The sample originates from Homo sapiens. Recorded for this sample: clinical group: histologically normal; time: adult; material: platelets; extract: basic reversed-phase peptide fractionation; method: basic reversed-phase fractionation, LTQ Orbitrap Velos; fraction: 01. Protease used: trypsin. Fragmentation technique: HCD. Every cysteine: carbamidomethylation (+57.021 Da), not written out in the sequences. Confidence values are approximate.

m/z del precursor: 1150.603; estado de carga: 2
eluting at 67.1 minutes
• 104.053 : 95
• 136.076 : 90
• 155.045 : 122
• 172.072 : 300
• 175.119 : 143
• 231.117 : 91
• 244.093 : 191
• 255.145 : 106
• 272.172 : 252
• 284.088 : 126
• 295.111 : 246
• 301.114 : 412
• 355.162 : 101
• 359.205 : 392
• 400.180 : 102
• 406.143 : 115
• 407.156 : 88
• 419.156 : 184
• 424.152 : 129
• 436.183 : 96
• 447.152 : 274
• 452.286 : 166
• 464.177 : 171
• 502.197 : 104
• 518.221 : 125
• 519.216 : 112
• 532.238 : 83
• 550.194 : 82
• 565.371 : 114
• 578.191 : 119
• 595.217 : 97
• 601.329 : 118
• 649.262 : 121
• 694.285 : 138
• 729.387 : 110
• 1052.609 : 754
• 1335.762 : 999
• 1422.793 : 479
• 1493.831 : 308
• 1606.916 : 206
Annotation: {"175.119": "y1 +R", "272.172": "y2 +P", "359.205": "y3 +S", "601.329": "y5 +LE", "729.387": "y6 +Q", "1052.609": "y9 +PLL", "1335.762": "y12 +PSV", "1422.793": "y13 +S", "1493.831": "y14 +A", "1606.916": "y15 +L", "172.072": "b2 +GN", "301.114": "b3 +E", "464.177": "b4 +Y", "595.217": "b5 +M", "694.285": "b6 +V", "255.145": "y2-NH3", "155.045": "b2-NH3", "284.088": "b3-NH3", "447.152": "b4-NH3", "578.191": "b5-NH3", "436.183": "a4", "231.117": "internal MV", "244.093": "internal NE", "295.111": "internal YM", "406.143": "internal EYM-H2O", "407.156": "internal NEY", "424.152": "internal EYM", "452.286": "internal PLLQ", "565.371": "internal PLLQL", "104.053": "M immonium", "136.076": "Y immonium"}
Match: GNEYMVLASPSVPLLQLESPR
ID confidence: 99%
Elemental formula: C102H166N26O32S
Calculated monoisotopic mass: 2299.1882 Da
Explained intensity: 87%
Bond coverage: 14 of 20
Protein: E3 ubiquitin-protein ligase TRIM58 (TRIM58, Q8NG06)
Residues: 389-409
Taxon: Homo sapiens
Order taken from the database: G1-N2, P10-V12, P13-L15, L17-E18